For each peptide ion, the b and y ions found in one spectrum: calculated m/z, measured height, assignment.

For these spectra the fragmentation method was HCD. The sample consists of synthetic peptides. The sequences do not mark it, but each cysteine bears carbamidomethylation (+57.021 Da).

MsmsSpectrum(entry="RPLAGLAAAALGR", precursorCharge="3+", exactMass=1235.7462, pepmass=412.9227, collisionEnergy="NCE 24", productMz=[175.119, 208.634, 232.140, 244.153, 248.156, 279.672, 304.698, 315.190, 340.216, 345.224, 375.735, 411.253, 416.262, 438.282, 446.772, 487.299, 495.304, 558.336, 608.388, 629.373, 679.425, 750.462, 821.499, 892.536], i=[5, 3, 23, 8, 2, 7, 13, 2, 35, 49, 31, 12, 94, 3, 2, 100, 44, 64, 74, 22, 68, 31, 7, 4], ion=["y1", "y4^2", "y2", "y5^2", "b5^2", "y6^2", "b6^2", "y7^2", "b7^2", "y3", "b8^2", "b9^2", "y4", "b4", "b10^2", "y5", "b5", "y6", "b6", "y7", "b7", "b8", "b9", "b10"])

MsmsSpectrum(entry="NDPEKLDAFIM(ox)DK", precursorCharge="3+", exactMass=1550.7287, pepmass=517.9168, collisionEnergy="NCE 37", productMz=[147.113, 230.077, 261.633, 262.140, 327.130, 335.167, 409.175, 456.173, 522.259, 548.789, 613.310, 661.837, 669.328, 740.365, 812.378, 855.392, 883.416, 968.476, 1096.571, 1225.613], i=[28, 55, 6, 48, 2, 8, 97, 1, 100, 24, 6, 18, 49, 33, 3, 38, 2, 31, 12, 4], ion=["y1", "b2", "y4^2", "y2", "b3", "y5^2", "y3", "b4", "y4", "y9^2", "y10^2", "y11^2", "y5", "y6", "b7", "y7", "b8", "y8", "y9", "y10"])

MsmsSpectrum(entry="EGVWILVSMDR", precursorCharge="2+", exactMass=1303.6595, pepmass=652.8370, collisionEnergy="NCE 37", productMz=[175.119, 187.071, 286.140, 421.186, 472.219, 508.218, 585.303, 607.287, 720.371, 833.455, 1019.534], i=[43, 26, 14, 3, 14, 38, 7, 45, 100, 52, 44], ion=["y1", "b2", "b3", "y3", "b4", "y4", "b5", "y5", "y6", "y7", "y8"])

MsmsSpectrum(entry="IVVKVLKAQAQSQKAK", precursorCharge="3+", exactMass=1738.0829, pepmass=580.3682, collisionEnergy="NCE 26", productMz=[147.113, 213.160, 218.150, 312.228, 440.323, 480.267, 539.392, 544.315, 561.336, 600.857, 650.391, 652.476, 689.394, 714.438, 760.431, 761.477, 763.972, 796.996, 813.507, 851.608, 888.490, 959.527], i=[17, 36, 7, 6, 3, 9, 5, 4, 10, 18, 33, 7, 7, 54, 9, 8, 100, 9, 5, 3, 3, 5], ion=["y1", "b2", "y2", "b3", "b4", "y9^2", "b5", "y10^2", "y5", "y11^2", "y12^2", "b6", "y6", "y13^2", "y7", "b14^2", "y14^2", "b15^2", "y15^2", "b8", "y8", "y9"])

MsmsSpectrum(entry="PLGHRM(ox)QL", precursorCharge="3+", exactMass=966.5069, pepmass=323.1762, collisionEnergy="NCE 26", productMz=[132.102, 203.116, 211.144, 281.166, 350.682, 354.684, 379.192, 418.713, 435.734, 563.297], i=[40, 12, 35, 54, 49, 37, 75, 44, 100, 28], ion=["y1", "b4^2", "b2", "b5^2", "y5^2", "b6^2", "y6^2", "b7^2", "y7^2", "y4"])

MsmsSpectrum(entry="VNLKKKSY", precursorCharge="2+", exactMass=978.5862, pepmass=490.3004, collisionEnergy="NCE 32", productMz=[182.081, 214.119, 269.113, 327.203, 356.247, 383.745, 397.208, 399.763, 440.766, 525.303, 583.393, 653.398, 711.488, 766.482, 880.525], i=[43, 76, 30, 15, 13, 35, 28, 12, 100, 42, 9, 57, 11, 51, 23], ion=["y1", "b2", "y2", "b3", "b6^2", "y6^2", "y3", "b7^2", "y7^2", "y4", "b5", "y5", "b6", "y6", "y7"])

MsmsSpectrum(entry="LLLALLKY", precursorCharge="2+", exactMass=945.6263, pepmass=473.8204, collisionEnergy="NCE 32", productMz=[182.081, 227.175, 310.176, 340.259, 411.297, 423.260, 536.344, 607.381, 720.465, 833.549], i=[16, 100, 89, 19, 41, 29, 23, 43, 74, 14], ion=["y1", "b2", "y2", "b3", "b4", "y3", "y4", "y5", "y6", "y7"])

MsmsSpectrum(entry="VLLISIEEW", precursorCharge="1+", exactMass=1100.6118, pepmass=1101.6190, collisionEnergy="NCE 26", productMz=[205.097, 213.160, 326.244, 334.140, 439.328, 463.182, 526.360, 576.266, 639.444, 663.298, 768.487, 776.383, 889.467, 897.529], i=[10, 22, 100, 16, 43, 13, 68, 10, 24, 27, 49, 16, 13, 40], ion=["y1", "b2", "b3", "y2", "b4", "y3", "b5", "y4", "b6", "y5", "b7", "y6", "y7", "b8"])

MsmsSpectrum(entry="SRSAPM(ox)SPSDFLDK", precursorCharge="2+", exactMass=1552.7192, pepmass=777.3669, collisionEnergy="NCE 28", productMz=[147.113, 262.140, 375.224, 402.210, 516.724, 522.292, 576.766, 590.259, 646.298, 704.314, 733.330, 821.404, 908.436, 1032.442, 1152.524, 1179.510, 1292.594, 1310.593, 1407.621], i=[63, 100, 33, 35, 25, 96, 11, 16, 26, 11, 36, 21, 11, 80, 30, 38, 55, 11, 62], ion=["y1", "y2", "y3", "b4", "b10^2", "y4", "y10^2", "b11^2", "b6", "b13^2", "b7", "y7", "y8", "b10", "y10", "b11", "b12", "y12", "b13"])

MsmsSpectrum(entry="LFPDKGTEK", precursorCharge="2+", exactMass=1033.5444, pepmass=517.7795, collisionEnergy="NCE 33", productMz=[147.113, 261.160, 276.155, 377.203, 387.703, 434.225, 461.237, 562.320, 677.346, 759.404, 774.399, 888.446, 921.468], i=[20, 11, 5, 3, 67, 12, 12, 22, 13, 2, 100, 3, 4], ion=["y1", "b2", "y2", "y3", "y7^2", "y4", "y8^2", "y5", "y6", "b7", "y7", "b8", "y8"])

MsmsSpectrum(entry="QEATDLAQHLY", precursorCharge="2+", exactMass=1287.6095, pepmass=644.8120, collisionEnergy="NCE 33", productMz=[182.081, 258.108, 295.165, 329.146, 430.193, 432.224, 497.733, 554.275, 560.283, 631.320, 658.304, 729.341, 744.404, 857.400, 859.431, 960.479, 1031.516, 1160.558], i=[21, 44, 18, 19, 2, 100, 3, 7, 21, 61, 2, 4, 38, 4, 48, 28, 30, 5], ion=["y1", "b2", "y2", "b3", "b4", "y3", "b9^2", "b10^2", "y4", "y5", "b6", "b7", "y6", "b8", "y7", "y8", "y9", "y10"])

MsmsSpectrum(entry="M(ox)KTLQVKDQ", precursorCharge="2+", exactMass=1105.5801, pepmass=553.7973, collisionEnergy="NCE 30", productMz=[147.076, 262.103, 276.138, 377.185, 390.198, 480.280, 480.763, 489.267, 490.269, 617.325, 618.328, 717.396, 730.409, 831.457, 845.491, 960.518], i=[89, 82, 100, 39, 93, 14, 79, 57, 50, 29, 36, 61, 54, 93, 18, 29], ion=["y1", "y2", "b2", "b3", "y3", "y8^2", "b8^2", "y4", "b4", "y5", "b5", "b6", "y6", "y7", "b7", "b8"])

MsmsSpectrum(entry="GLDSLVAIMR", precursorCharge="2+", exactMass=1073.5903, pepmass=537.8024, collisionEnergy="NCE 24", productMz=[171.113, 175.119, 286.140, 306.159, 373.172, 419.243, 486.256, 490.281, 509.292, 585.324, 589.349, 702.433, 789.465, 904.492], i=[20, 7, 19, 14, 13, 19, 19, 60, 5, 8, 100, 24, 29, 68], ion=["b2", "y1", "b3", "y2", "b4", "y3", "b5", "y4", "y9^2", "b6", "y5", "y6", "y7", "y8"])